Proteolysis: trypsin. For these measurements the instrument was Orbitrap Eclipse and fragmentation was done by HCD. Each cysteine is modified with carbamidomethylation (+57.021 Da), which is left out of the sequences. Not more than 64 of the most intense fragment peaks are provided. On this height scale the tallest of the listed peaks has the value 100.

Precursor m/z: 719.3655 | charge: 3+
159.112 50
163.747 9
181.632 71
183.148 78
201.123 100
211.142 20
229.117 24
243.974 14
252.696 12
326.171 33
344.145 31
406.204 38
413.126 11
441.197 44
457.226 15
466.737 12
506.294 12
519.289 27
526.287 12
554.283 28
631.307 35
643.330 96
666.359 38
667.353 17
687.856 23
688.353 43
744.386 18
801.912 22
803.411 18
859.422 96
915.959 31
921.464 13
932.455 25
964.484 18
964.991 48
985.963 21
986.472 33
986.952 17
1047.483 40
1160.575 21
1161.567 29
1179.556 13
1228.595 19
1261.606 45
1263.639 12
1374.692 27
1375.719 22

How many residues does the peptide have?
Peptide length = 19 residues.

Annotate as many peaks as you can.
- 406.204: y4
- 519.289: y5 +I
- 666.359: y6 +F
- 803.411: y7 +H
- 932.455: y8 +E
- 466.737: y8++
- 1047.483: y9 +D
- 1160.575: y10 +L
- 1261.606: y11 +T
- 631.307: y11++
- 1374.692: y12 +L
- 687.856: y12++
- 744.386: y13++ +I
- 801.912: y14++ +D
- 859.422: y15++ +D
- 915.959: y16++ +I
- 964.484: y17++ +P
- 643.330: y17+++
- 229.117: b2 +DL
- 326.171: b3 +P
- 554.283: b5 +ID
- 201.123: a2
- 526.287: a5
- 183.148: internal LP-CO
- 211.142: internal LP
- 344.145: internal IDD
- 441.197: internal PIDD
- 457.226: internal IDDI

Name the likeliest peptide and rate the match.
{"DLPIDDILTLDEHFIGSSR": 0.99}